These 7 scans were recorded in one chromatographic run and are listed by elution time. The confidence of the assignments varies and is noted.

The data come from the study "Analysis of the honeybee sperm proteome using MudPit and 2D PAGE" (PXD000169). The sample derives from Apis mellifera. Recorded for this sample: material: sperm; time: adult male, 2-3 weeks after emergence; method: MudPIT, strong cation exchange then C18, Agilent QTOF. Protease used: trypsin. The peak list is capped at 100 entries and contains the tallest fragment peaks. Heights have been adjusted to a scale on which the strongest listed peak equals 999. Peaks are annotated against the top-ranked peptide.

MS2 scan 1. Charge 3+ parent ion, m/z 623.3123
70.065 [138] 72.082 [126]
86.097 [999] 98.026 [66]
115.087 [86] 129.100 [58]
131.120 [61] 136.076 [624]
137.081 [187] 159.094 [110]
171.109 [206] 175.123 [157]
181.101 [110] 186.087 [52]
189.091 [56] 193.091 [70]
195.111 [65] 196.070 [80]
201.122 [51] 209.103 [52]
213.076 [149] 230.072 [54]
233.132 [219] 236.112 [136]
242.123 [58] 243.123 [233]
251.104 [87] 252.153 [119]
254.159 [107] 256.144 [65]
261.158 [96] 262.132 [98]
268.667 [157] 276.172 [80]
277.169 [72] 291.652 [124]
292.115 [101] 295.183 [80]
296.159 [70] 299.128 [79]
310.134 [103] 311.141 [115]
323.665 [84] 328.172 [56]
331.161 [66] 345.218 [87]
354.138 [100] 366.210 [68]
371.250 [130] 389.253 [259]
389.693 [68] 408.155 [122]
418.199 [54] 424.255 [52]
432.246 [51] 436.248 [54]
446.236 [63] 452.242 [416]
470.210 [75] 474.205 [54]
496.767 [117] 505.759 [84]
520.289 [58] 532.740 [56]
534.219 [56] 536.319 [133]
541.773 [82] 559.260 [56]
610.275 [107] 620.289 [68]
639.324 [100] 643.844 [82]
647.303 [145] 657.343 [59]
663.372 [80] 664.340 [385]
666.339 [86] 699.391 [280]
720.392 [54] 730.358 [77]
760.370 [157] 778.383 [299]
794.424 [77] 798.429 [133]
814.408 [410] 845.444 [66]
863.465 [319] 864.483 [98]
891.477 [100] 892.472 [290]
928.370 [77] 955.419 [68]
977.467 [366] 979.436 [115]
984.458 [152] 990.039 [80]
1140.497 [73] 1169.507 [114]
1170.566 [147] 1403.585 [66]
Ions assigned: [(86.097, "imm L/I"), (136.076, "imm Y"), (814.408, "y6"), (664.340, "b6"), (977.467, "y7"), (863.465, "a8"), (778.383, "b7"), (699.391, "y5"), (389.253, "y3"), (137.081, "imm Y+i"), (175.123, "y1"), (268.667, "y4²⁺"), (760.370, "b7-H2O"), (647.303, "b6-NH3"), (70.065, "imm P"), (536.319, "y4"), (371.250, "y3-H2O"), (254.159, "b2"), (891.477, "b8"), (864.483, "a8+i"), (323.665, "b6-H2O²⁺"), (276.172, "y2"), (296.159, "internal PPT"), (389.693, "b7²⁺"), (446.236, "b8²⁺")]
Best hit: RPPTPDNLYDYFLTR
Certainty: high, 99%
Other possibilities: nothing close
Organism: Apis mellifera

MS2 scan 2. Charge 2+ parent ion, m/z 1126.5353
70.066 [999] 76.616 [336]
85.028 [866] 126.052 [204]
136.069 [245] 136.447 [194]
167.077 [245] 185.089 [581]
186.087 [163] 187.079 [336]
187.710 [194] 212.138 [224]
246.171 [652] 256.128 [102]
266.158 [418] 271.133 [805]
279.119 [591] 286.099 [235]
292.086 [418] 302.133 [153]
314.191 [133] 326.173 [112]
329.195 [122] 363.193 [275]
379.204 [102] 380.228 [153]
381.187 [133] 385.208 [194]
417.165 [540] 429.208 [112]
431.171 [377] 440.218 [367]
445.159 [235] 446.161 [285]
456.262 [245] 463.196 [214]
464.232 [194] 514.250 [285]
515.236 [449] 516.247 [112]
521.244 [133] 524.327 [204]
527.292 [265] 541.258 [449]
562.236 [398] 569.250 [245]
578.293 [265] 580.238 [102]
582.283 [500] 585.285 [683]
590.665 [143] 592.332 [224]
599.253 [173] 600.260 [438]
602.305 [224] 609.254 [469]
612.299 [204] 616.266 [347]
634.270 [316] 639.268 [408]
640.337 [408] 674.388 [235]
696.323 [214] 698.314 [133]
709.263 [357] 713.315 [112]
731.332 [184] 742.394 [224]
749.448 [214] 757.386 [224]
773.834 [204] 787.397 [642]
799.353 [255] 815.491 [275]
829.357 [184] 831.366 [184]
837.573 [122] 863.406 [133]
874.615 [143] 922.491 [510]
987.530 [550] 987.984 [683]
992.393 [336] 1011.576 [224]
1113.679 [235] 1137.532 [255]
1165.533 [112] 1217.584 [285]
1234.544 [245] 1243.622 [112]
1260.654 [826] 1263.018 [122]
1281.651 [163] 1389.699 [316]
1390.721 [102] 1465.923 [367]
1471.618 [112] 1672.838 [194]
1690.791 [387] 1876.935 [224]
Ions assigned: [(70.066, "imm P"), (1260.654, "y11"), (987.530, "y9"), (562.236, "b5"), (1690.791, "y15"), (992.393, "b9"), (1389.699, "y12"), (578.293, "y10-H2O²⁺"), (445.159, "b4-H2O"), (674.388, "y6"), (1876.935, "y17"), (463.196, "b4"), (1672.838, "y15-H2O"), (863.406, "b8"), (1243.622, "y11-NH3"), (1390.721, "y12+i")]
Best hit: YDPSVTEAESWIEASNNLVK
Certainty: fairly high, 90%
Other possibilities: nothing close
Organism: Apis mellifera

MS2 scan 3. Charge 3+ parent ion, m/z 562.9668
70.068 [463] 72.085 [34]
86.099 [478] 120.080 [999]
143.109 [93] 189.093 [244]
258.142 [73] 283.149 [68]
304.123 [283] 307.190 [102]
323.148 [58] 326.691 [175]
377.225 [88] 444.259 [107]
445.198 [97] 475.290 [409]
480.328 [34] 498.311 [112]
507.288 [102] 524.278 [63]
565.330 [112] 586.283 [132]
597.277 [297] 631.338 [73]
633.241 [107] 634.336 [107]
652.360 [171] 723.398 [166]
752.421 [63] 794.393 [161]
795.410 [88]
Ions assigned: [(120.080, "imm F"), (86.099, "imm L/I"), (326.691, "y6²⁺"), (652.360, "y6"), (723.398, "y7"), (565.330, "y5"), (634.336, "y6-H2O")]
Best hit: LGFMSPFIAASAYALK
Certainty: low, 60%
Other possibilities: nothing close

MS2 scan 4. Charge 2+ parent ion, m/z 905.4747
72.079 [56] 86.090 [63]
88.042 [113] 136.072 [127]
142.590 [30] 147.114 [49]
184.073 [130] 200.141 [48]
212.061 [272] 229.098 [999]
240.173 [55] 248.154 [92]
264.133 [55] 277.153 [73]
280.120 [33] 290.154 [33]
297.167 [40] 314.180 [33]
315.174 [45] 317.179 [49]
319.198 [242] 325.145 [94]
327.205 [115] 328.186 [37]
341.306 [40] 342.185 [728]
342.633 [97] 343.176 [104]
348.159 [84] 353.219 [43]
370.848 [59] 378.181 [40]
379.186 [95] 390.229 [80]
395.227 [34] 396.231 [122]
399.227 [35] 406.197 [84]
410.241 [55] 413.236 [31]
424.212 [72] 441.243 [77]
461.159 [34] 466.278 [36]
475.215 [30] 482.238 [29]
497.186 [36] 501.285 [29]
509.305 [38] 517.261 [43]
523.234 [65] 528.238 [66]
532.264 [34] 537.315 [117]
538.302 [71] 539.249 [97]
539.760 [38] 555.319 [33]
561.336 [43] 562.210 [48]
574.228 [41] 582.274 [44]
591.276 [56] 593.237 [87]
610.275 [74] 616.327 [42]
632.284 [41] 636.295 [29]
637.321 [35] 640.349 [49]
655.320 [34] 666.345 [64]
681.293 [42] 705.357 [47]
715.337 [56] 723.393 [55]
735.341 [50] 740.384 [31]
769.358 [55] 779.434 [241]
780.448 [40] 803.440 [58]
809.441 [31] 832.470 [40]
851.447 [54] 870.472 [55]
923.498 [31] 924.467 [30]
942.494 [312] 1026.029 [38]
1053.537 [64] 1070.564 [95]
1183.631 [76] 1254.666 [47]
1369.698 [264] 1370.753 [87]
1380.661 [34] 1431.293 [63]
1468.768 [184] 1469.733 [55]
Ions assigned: [(229.098, "b2"), (342.185, "b3"), (942.494, "y8"), (212.061, "b2-NH3"), (1369.698, "y12"), (319.198, "y3"), (779.434, "y7"), (1468.768, "y13"), (537.315, "y5"), (327.205, "internal NLV"), (88.042, "imm D"), (539.249, "b5-NH3"), (1070.564, "y9"), (325.145, "b3-NH3"), (248.154, "y2"), (348.159, "internal EFA"), (406.197, "internal YLE"), (390.229, "y4"), (441.243, "b4"), (1183.631, "y10"), (610.275, "b6-NH3"), (277.153, "internal YL"), (424.212, "b4-NH3"), (666.345, "y6"), (1053.537, "y9-NH3"), (72.079, "imm V"), (723.393, "b7-NH3"), (851.447, "b8-NH3"), (147.114, "y1"), (1254.666, "y11"), (780.448, "y7+i"), (328.186, "internal LVD"), (399.227, "internal LVDA"), (290.154, "internal FAA"), (314.180, "a3"), (740.384, "b7"), (924.467, "y8-H2O")]
Best hit: NNLVDALQYLEFAATK
Certainty: high, 99%
Other possibilities: nothing close
Organism: Apis mellifera

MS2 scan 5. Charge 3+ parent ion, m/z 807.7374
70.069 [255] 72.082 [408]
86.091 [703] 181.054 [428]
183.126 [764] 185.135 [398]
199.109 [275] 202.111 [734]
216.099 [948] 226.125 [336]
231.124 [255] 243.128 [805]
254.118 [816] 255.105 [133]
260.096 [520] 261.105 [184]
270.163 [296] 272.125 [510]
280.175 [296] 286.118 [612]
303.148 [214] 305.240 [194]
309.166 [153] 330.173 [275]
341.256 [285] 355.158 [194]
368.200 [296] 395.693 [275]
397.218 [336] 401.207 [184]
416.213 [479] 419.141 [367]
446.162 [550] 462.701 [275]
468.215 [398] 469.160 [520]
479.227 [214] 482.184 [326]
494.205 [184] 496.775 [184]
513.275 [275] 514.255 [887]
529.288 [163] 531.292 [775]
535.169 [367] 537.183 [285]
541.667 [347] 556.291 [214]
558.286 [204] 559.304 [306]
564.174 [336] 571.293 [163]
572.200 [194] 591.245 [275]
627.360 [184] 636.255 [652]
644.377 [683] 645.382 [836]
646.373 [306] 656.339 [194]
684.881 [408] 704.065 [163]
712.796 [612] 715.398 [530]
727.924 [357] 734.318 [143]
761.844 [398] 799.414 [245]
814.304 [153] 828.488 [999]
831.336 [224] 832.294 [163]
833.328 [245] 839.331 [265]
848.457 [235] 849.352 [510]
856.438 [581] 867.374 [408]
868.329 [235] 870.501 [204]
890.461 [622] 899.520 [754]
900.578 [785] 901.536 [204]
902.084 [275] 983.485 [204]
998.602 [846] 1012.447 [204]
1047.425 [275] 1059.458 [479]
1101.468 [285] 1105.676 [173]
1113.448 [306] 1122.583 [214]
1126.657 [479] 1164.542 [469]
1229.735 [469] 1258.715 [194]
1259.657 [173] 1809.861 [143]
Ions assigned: [(828.488, "y7"), (216.099, "b2"), (514.255, "y4-NH3"), (998.602, "y9"), (531.292, "y4"), (899.520, "y8"), (644.377, "y5"), (715.398, "y6"), (272.125, "y2-NH3"), (849.352, "b8-H2O"), (1126.657, "y10"), (1164.542, "b11"), (72.082, "imm V"), (867.374, "b8"), (513.275, "y4-H2O"), (1047.425, "b10-H2O"), (656.339, "internal PTVMQV"), (627.360, "y5-NH3")]
Best hit: SQSTNDSFPTVMQVALALEINR
Certainty: fairly high, 90%
Other possibilities: nothing close
Organism: Apis mellifera

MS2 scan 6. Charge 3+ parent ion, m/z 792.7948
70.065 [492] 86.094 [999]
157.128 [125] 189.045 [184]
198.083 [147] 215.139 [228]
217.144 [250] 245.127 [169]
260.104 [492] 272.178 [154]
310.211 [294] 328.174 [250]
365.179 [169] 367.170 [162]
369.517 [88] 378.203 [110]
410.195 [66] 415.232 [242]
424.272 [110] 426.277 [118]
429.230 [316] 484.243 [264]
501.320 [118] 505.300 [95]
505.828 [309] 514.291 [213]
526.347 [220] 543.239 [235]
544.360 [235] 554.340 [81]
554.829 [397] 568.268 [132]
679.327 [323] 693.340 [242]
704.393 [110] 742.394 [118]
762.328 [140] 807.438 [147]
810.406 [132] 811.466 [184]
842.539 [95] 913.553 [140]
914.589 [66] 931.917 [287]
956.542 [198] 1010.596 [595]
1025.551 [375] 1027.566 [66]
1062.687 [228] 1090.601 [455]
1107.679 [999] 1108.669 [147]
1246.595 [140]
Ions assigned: [(86.094, "imm L/I"), (1107.679, "y10"), (1010.596, "y9"), (70.065, "imm P"), (1090.601, "y10-NH3"), (1025.551, "b10-H2O"), (505.828, "y9²⁺"), (217.144, "a2"), (215.139, "internal IT"), (956.542, "b9"), (811.466, "b7-NH3"), (245.127, "b2"), (1108.669, "y10+i"), (913.553, "y8"), (501.320, "y4"), (842.539, "y7"), (554.340, "y10²⁺")]
Best hit: MLITLQQGASILPPALLDNLVR
Certainty: fairly high, 90%
Other possibilities: nothing close
Organism: Apis mellifera

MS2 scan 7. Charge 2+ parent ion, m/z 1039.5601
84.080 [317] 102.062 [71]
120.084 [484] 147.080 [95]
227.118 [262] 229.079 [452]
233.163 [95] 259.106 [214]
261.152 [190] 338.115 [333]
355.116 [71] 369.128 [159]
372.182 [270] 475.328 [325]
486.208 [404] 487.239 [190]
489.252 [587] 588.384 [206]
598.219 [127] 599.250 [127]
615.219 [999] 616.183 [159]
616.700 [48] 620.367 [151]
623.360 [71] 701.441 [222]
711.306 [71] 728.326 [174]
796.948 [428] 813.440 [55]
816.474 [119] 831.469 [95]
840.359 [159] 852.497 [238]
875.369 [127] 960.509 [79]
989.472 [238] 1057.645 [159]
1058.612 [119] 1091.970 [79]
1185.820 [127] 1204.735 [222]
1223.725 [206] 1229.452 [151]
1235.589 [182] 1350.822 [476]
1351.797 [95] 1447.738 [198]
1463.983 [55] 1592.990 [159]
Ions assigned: [(615.219, "b5"), (1350.822, "y11"), (229.079, "b2"), (796.948, "y13²⁺"), (84.080, "imm K-NH3"), (852.497, "y14-NH3²⁺"), (701.441, "y6"), (588.384, "y5"), (728.326, "b6"), (1592.990, "y13"), (598.219, "b5-NH3"), (875.369, "b7"), (831.469, "y7-NH3"), (960.509, "y8-NH3"), (711.306, "b6-NH3")]
Best hit: [+42.0106]-ADEQELFLIEFLVDKVK
Certainty: fairly high, 90%
Other possibilities: nothing close
Organism: Apis mellifera